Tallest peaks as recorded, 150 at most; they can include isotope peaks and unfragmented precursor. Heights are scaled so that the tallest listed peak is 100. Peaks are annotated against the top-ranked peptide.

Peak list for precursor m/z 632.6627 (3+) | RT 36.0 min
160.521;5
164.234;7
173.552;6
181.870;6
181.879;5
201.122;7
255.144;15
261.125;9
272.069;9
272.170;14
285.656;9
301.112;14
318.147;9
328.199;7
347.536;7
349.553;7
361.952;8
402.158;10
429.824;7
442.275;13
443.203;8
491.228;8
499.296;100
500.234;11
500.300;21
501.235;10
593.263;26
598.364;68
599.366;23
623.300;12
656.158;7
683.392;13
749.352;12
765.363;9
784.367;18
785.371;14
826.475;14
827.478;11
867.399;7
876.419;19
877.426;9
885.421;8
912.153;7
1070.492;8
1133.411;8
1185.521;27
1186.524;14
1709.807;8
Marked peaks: y2 at 272.170, y4 at 442.275, y5 at 499.296, y6 at 598.364, y8 at 826.475, b3 at 443.203, b7 at 784.367, b8 at 885.421, b10^2+ at 500.234, b11 at 1070.492, b12 at 1185.521, b12^2+ at 593.263, y2-17 at 255.144, b8-18 at 867.399, b10-18^2+ at 491.228, VT internal at 201.122, GGAD internal at 301.112, y5 isotope at 500.300, y6 isotope at 599.366, b7 isotope at 785.371, y8 isotope at 827.478, b12 isotope at 1186.524
Candidate: TFH(cam)QGGVTGGADIVGGLPR (prob. 40%); (cam)-TFHQGGVTGGADIVGGLPR (prob. 30%)

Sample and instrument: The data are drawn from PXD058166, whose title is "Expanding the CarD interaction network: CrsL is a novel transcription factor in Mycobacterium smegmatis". Derived from Mycolicibacterium smegmatis. Conditions of this sample: material: cells; genotype: CarD-FLAG; treatment: anhydrotetracycline induction; dose: 1 ng/mL anhydrotetracycline; time: stationary phase (24 h); medium: Middlebrook 7H9 with 0.2% glycerol and 0.05% Tween 80; extract: anti-FLAG immunoprecipitation eluate. Proteins were digested with trypsin. MS instrument: Orbitrap Fusion Lumos | fragmentation: HCD.